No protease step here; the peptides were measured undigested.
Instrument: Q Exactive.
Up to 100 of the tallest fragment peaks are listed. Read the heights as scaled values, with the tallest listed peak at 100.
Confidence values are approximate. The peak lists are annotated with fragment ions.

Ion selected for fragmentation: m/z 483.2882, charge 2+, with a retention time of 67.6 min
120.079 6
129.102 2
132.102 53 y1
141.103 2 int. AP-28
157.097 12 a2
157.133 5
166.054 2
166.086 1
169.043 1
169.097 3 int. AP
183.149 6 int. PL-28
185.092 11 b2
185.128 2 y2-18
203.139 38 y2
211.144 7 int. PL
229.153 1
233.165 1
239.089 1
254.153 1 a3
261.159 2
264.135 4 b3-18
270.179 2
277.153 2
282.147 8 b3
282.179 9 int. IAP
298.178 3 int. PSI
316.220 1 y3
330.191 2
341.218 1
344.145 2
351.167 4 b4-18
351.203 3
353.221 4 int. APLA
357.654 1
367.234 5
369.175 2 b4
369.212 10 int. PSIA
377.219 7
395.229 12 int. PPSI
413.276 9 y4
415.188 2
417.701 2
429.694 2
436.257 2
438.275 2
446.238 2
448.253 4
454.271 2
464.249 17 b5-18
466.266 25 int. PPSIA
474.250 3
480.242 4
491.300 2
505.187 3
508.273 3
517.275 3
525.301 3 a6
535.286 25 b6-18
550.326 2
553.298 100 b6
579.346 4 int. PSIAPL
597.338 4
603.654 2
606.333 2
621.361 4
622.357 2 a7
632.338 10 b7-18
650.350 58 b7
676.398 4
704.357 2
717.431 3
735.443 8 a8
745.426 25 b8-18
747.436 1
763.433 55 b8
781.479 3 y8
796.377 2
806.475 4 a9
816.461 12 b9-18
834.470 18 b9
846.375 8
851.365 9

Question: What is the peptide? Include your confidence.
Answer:
  SPPSIAPLAL, probability 99%

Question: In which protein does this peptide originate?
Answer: Eukaryotic translation initiation factor 2D (EIF2D, P41214), residues 184 to 193.